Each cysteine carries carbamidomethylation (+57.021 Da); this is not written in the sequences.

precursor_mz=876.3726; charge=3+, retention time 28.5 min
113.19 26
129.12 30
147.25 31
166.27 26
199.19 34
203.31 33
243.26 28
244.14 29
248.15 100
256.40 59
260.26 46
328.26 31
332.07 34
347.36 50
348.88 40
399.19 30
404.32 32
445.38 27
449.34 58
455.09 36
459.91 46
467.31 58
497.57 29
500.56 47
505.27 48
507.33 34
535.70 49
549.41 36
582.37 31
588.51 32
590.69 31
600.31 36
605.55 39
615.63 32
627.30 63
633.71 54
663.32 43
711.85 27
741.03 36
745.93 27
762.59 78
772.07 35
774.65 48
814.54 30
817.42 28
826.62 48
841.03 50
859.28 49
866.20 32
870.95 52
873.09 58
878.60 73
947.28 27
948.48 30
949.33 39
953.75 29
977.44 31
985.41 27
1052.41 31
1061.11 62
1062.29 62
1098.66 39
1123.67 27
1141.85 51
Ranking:
* SCVCPTGWQGQTCEVDINECVK (0.75)
Precursor neutral mass: 2626.096 Da
Assignments: y_1 = 147.25; y_6 = 762.59; y_18(2+) = 1061.11; b_2 = 248.15; b_3 = 347.36; b_4 = 507.33; b_8 = 948.48; b_14(2+) = 826.62; b_14-H2O(2+) = 817.42

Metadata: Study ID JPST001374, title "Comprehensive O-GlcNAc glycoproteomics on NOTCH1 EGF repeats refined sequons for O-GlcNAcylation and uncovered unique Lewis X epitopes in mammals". The material is from Mus musculus. Sample details: genotype: EOGT overexpression. The protease used was trypsin. Recorded with HCD fragmentation (instrument: Orbitrap Fusion). Fragments were measured at unit resolution, so match them within 0.5 m/z.